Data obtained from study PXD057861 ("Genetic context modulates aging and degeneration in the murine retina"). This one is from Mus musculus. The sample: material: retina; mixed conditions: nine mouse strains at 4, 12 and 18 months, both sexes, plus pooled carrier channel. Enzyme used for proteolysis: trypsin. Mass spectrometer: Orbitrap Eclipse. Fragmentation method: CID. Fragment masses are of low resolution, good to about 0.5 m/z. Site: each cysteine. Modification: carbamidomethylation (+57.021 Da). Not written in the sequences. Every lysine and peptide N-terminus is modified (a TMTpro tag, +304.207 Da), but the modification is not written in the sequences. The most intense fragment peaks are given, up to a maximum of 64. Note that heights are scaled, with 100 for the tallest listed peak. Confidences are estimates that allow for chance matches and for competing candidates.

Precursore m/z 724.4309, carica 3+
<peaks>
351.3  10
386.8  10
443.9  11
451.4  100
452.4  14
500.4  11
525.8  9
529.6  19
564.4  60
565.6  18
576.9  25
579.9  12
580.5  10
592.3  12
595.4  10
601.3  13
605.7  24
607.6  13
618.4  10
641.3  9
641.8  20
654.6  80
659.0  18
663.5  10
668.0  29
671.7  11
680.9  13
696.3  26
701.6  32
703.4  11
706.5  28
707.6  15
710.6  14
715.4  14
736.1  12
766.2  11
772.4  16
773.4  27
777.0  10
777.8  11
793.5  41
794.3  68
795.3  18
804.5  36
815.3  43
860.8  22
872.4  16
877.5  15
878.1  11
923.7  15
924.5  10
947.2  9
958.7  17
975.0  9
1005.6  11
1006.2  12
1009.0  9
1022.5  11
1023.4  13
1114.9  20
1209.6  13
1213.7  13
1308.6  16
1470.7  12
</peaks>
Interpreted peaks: 351.3 (y3 2+), 386.8 (y4 2+), 451.4 (y1), 452.4 (y1 isotope), 500.4 (b6 2+), 529.6 (y6 2+), 564.4 (y2), 565.6 (y2 isotope), 607.6 (b8 2+), 701.6 (y3), 736.1 (b10 2+), 772.4 (y4), 773.4 (b4), 804.5 (b11 2+), 877.5 (y12 2+), 958.7 (y5), 1114.9 (b7), 1213.7 (b8)
Assignment: LPEELLDVWAHLK
Probability correct: 0.99
Next best: nothing close
Modifications: only the fixed ones | Precursor error: +2.8 ppm | Matched intensity: 35% | Cleavages seen: 9 of 12 | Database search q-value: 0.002 | Protein's organism: Mus musculus | Order not fixed by the main ion series: P2-E4